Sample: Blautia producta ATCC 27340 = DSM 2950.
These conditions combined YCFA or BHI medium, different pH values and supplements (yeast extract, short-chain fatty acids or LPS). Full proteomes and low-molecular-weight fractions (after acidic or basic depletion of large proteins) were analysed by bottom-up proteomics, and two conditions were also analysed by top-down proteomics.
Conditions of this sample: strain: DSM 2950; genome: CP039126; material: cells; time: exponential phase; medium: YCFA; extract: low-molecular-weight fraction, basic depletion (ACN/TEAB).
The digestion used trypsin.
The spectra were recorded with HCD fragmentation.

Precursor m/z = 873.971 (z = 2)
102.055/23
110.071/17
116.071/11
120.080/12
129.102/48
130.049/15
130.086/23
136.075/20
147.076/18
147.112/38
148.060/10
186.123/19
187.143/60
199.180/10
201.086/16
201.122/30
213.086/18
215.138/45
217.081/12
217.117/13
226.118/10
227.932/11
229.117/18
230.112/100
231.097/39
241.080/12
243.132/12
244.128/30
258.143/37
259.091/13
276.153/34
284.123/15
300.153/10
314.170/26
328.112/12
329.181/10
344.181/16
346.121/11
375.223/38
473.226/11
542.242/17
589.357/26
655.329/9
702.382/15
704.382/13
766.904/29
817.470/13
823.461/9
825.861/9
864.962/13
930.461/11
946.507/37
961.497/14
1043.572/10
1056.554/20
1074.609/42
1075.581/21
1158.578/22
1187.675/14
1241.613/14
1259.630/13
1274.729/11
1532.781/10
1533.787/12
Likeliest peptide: TIEESLKELDTIVEK, probability 0.99
Molecular formula: C76H131N17O29; Calculated monoisotopic mass: 1745.9299 Da; Bonds covered: 14 of 14; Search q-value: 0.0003; Source protein: Exodeoxyribonuclease 7 small subunit (xseB, A0ABX6JFU4); Location: 11-25; Protein's organism: Blautia producta; Neutral mass: 1745.927 Da; Residues whose order the peaks leave open: none
What each peak is: {"102.055": "imm E", "129.102": "y1-H2O", "130.086": "y1-NH3", "147.112": "y1", "187.143": "a2", "201.122": "internal-SL", "215.138": "b2", "217.081": "internal-ES", "229.117": "internal-LD", "231.097": "internal-EE-CO", "241.080": "internal-EE-H2O", "243.132": "internal-IE", "258.143": "y2-H2O", "259.091": "internal-EE", "276.153": "y2", "328.112": "internal-EES-H2O", "344.181": "b3", "346.121": "internal-EES", "375.223": "y3", "473.226": "b4", "542.242": "b5-H2O", "589.357": "y5", "655.329": "b6-H2O", "702.382": "y12²⁺", "704.382": "y6", "766.904": "y13²⁺", "817.470": "y7", "823.461": "y14²⁺", "864.962": "prec-H2O²⁺", "930.461": "b8", "946.507": "y8", "1043.572": "b9", "1074.609": "y9", "1158.578": "b10", "1187.675": "y10", "1241.613": "b11-H2O", "1259.630": "b11", "1274.729": "y11", "1532.781": "y13", "1533.787": "y13 isotope"}